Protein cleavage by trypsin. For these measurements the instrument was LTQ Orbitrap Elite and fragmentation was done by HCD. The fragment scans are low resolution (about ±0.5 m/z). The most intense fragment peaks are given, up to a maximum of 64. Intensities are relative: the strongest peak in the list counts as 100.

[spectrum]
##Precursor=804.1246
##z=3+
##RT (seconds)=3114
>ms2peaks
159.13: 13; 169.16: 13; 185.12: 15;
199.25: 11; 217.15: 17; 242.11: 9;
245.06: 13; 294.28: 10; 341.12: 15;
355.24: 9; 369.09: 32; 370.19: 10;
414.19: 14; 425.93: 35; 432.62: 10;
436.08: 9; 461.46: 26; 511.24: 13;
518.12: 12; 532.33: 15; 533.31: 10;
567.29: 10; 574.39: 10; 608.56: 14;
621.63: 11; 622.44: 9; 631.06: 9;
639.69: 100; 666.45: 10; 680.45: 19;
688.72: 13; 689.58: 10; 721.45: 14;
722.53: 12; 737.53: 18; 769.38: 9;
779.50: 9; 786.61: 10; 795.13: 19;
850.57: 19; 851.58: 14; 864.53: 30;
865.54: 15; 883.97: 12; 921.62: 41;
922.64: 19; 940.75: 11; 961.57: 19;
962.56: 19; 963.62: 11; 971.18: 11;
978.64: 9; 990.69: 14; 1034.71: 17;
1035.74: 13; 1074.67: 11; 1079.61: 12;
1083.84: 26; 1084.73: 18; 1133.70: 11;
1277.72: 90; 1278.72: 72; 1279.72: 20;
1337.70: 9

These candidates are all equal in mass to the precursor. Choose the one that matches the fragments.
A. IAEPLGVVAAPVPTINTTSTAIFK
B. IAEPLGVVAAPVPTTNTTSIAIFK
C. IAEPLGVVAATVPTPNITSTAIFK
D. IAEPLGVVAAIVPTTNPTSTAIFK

Candidate D, IAEPLGVVAAIVPTTNPTSTAIFK. b and y ions matched: 8 for A, 7 for B, 8 for C and 16 for D.

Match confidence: almost certain, 99%
Peaks accounted for: y12++ 639.69 | y12 1277.72 | y12 iso1 1278.72 | b10 921.62 | b9++ 425.93 | y8 864.53 | b7 680.45 | b10 iso1 922.64 | y9-NH3 961.57 | b9 850.57 | b11 1034.71 | y8 iso1 865.54 | b2 185.12 | b11 iso1 1035.74 | y10 1079.61 | b12 1133.70 | y6 666.45 | y2 294.28 | b8 779.50 | y9 978.64